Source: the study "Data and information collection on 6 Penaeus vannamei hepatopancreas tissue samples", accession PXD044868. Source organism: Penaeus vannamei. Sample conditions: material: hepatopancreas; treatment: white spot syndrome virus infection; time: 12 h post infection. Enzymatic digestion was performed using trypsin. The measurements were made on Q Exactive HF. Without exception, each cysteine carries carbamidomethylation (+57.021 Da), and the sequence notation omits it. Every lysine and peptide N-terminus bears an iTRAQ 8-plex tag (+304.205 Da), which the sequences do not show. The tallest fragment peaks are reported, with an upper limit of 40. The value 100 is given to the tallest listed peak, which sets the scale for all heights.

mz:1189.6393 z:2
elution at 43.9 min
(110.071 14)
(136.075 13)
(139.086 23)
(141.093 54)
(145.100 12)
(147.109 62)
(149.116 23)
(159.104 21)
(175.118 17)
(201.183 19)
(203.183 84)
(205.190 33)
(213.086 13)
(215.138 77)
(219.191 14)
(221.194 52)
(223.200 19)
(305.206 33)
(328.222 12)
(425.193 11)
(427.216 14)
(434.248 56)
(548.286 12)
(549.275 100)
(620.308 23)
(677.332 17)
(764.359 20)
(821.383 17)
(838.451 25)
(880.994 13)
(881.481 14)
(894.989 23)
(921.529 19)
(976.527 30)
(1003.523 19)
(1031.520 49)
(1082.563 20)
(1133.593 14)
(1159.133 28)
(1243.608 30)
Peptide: EDAGSGPLPDKLYPDPV 99%
Modifications: only the fixed ones; Calculated mass: 2377.2627 Da; Precursor mass error: +0.6 ppm; Cleavages seen: 12 of 16; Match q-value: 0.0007; Source protein: LolA-like domain-containing protein (C7M84_012047, A0A3R7M0N7); Organism: Penaeus vannamei; Order taken from the database: P7-L8, P9-D10, P14-D15, P16-V17
Peaks accounted for:
(110.071 14) n/a
(136.075 13) Imm-Y
(139.086 23) n/a
(141.093 54) n/a
(145.100 12) n/a
(147.109 62) n/a
(149.116 23) n/a
(159.104 21) n/a
(175.118 17) n/a
(201.183 19) n/a
(203.183 84) n/a
(205.190 33) n/a
(213.086 13) int. PD
(215.138 77) y(2)
(219.191 14) n/a
(221.194 52) n/a
(223.200 19) n/a
(305.206 33) n/a
(328.222 12) n/a
(425.193 11) n/a
(427.216 14) y(4)
(434.248 56) b(1)
(548.286 12) n/a
(549.275 100) b(2)
(620.308 23) b(3)
(677.332 17) b(4)
(764.359 20) b(5)
(821.383 17) b(6)
(838.451 25) b(11)²⁺
(880.994 13) n/a
(881.481 14) n/a
(894.989 23) b(12)²⁺
(921.529 19) int. PDKLY
(976.527 30) b(13)²⁺
(1003.523 19) a(8)
(1031.520 49) b(8)
(1082.563 20) b(15)²⁺
(1133.593 14) n/a
(1159.133 28) n/a
(1243.608 30) b(10)